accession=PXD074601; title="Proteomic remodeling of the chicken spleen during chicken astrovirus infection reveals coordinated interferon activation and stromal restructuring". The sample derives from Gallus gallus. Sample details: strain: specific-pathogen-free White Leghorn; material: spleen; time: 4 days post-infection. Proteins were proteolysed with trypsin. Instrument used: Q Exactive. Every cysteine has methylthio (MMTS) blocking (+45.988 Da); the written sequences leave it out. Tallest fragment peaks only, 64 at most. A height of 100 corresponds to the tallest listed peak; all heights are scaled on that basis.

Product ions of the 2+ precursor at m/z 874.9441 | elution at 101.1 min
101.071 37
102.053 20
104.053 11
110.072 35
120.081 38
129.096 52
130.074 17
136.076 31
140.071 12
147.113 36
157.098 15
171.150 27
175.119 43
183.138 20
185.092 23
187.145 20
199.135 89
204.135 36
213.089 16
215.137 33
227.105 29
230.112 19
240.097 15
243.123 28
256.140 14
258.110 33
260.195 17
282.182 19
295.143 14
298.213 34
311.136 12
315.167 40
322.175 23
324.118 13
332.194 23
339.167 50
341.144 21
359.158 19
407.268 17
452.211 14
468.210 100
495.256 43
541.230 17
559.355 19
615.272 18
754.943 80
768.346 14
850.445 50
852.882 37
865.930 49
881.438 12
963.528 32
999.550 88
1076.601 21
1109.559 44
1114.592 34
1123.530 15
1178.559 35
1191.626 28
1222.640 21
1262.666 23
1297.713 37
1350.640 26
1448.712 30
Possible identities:
1. QTEQADLINQLYQGK, 99%
Elemental formula: C75H121N21O27 | Monoisotopic mass: 1747.8741 Da | Intensity explained: 30% | Protein match: Ubiquitin carboxyl-terminal hydrolase 47 (USP47, E1C1R4) | Species: Gallus gallus | Neutral mass: 1747.874 Da | Stretches of unproven order: Q1-T2, N9-L11
Peak labels: 101.071 is a1 | 136.076 is imm(Y) | 147.113 is y1 | 204.135 is y2 | 213.089 is b2-17 | 230.112 is b2 | 315.167 is y3-17 | 332.194 is y3 | 341.144 is b3-18 | 359.158 is b3 | 495.256 is y4 | 541.230 is b5-17 | 768.346 is b7-18 | 850.445 is y7 | 865.930 is parent-18^2+ | 881.438 is b8-18 | 963.528 is y8 | 1076.601 is y9 | 1123.530 is b10-18 | 1191.626 is y10 | 1262.666 is y11